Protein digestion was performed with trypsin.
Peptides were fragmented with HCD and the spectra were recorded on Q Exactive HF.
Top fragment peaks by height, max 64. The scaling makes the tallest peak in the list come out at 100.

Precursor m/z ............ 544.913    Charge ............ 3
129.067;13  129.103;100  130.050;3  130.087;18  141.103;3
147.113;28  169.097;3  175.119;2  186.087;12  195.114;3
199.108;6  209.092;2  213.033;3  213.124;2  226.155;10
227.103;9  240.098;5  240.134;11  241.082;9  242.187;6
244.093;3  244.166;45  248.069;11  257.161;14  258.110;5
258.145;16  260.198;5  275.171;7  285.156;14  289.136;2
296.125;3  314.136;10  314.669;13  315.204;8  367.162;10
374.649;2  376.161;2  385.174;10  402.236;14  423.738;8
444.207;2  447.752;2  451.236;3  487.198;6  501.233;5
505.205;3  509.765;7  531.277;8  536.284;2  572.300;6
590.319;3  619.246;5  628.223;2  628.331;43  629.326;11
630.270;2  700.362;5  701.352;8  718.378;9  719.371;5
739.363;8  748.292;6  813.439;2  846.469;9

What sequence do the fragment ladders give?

With m/z 544.913 and charge 3+, the precursor has a neutral mass of 1631.717 Da.

Take water plus a proton (19.018) as the start and read the y series from the C-terminus:
y1 147.113: +128.095 = K
y2 244.166: +97.053 = P
y3 315.204: +71.038 = A
y4 402.236: +87.032 = S
y5 531.277: +129.041 = E
y6 628.331: +97.054 = P
Last y ion to MH+: 1004.39 = a stretch that the mass alone does not identify

Start at 1.007 (a proton) and follow the b series from the N-terminus:
b2 248.069: +247.062 = a gap (could be C(+57.02) + S, in either order)
b3 376.161: +128.092 = K
b4 505.205: +129.044 = E
b5 619.246: +114.041 = N
b6 748.292: +129.046 = E

b 748.292 plus y 628.331 differs from the neutral mass plus two protons by 257.11 = a gap (could be A + W, or E + Q, in either order)

Combined: [gap 247.062]KENE[gap 257.11]PESAPK. These steps give only the mass of each gap.

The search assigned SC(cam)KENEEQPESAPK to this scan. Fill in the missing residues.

Gap 247.062 -> SC(cam) (247.063)
Gap 257.11 -> EQ (257.101)
Its calculated mass is 1631.710 Da, and the precursor gives 1631.717.

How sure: almost certain, 99%
Explained peaks: 129.103 (y_1-H2O) | 244.166 (y_2) | 628.331 (y_6) | 147.113 (y_1) | 130.087 (y_1-NH3) | 402.236 (y_4) | 314.669 (y_6^2) | 248.069 (b_2) | 226.155 (y_2-H2O) | 385.174 (PESA internal) | 314.136 (PES internal) | 739.363 (y_7-NH3) | 531.277 (y_5) | 315.204 (y_3) | 748.292 (b_6) | 487.198 (b_4-H2O) | 501.233 (KENE internal) | 619.246 (b_5) | 505.205 (b_4) | 296.125 (PES-H2O internal) | 376.161 (b_3) | 374.649 (b_6^2)